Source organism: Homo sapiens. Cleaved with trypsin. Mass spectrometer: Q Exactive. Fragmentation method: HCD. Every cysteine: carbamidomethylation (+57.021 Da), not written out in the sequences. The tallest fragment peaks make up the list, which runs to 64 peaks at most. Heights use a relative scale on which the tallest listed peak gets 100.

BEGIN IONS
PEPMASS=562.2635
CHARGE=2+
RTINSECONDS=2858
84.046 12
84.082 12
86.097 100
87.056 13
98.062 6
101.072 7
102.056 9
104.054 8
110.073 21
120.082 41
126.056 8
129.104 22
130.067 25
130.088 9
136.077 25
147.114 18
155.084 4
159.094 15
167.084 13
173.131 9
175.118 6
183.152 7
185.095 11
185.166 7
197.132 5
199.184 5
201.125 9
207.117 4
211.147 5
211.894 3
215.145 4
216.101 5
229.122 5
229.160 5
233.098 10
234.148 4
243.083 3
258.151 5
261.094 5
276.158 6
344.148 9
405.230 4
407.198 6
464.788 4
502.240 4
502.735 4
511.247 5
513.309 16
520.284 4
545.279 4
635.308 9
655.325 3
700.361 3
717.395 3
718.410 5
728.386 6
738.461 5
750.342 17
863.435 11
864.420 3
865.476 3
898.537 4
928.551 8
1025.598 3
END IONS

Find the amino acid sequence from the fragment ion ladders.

From precursor m/z 562.2635 and charge 2+, the neutral mass comes to 1122.512 Da.

y series, read from the C-terminus, beginning at water plus a proton (19.018):
y1 147.114: +128.096 = K
y2 276.158: +129.044 = E
y3 407.198: +131.040 = M
y4 520.284: +113.086 = L/I
y5 635.308: +115.024 = D
y6 750.342: +115.034 = D
y7 863.435: +113.093 = L/I
Taking the last y ion from MH+ leaves 260.08 = possibly E + M

What the steps support is <260.08>LDDLMEK; they leave the rest open. L = Leu or Ile.

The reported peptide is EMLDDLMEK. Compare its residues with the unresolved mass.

260.08 Da is EM, whose residues add up to 260.083.
Total: 1122.494 Da calculated, 1122.512 Da from the precursor.

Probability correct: 99%
Fragment matches: imm L/I 86.097 | y1-H2O 129.104 | y1 147.114 | y6 750.342 | imm E-H2O 84.046 | imm K-NH3 84.082 | y7 863.435 | a2 233.098 | y1-NH3 130.088 | y5 635.308 | a1 102.056 | LDD internal 344.148 | imm M 104.054 | y2 276.158 | y3 407.198 | y2-H2O 258.151 | b2 261.094 | y4 520.284 | b2-H2O 243.083